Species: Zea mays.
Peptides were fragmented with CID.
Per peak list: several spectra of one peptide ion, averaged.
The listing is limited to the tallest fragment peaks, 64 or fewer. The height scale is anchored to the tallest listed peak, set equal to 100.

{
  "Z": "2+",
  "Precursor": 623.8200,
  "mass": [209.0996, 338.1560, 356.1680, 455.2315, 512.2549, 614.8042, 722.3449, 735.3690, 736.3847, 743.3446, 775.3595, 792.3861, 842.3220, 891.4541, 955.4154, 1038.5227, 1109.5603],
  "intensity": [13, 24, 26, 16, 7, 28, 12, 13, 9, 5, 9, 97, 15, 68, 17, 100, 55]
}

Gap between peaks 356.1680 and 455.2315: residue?
Here the gap is 99.0635, a match for valine (V) with its residue mass of 99.0684.

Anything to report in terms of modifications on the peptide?
No, none.

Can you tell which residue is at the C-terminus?
Arginine (R).

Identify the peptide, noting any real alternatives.
1) HAFVGLGFNER (prob. 0.99)

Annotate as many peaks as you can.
{"209.0996": "b2", "338.1560": "b3-H2O", "356.1680": "b3", "455.2315": "b4", "512.2549": "b5", "614.8042": "precursor-H2O++", "735.3690": "y6", "736.3847": "y6 M+1", "775.3595": "y7-NH3", "792.3861": "y7", "891.4541": "y8", "1038.5227": "y9", "1109.5603": "y10"}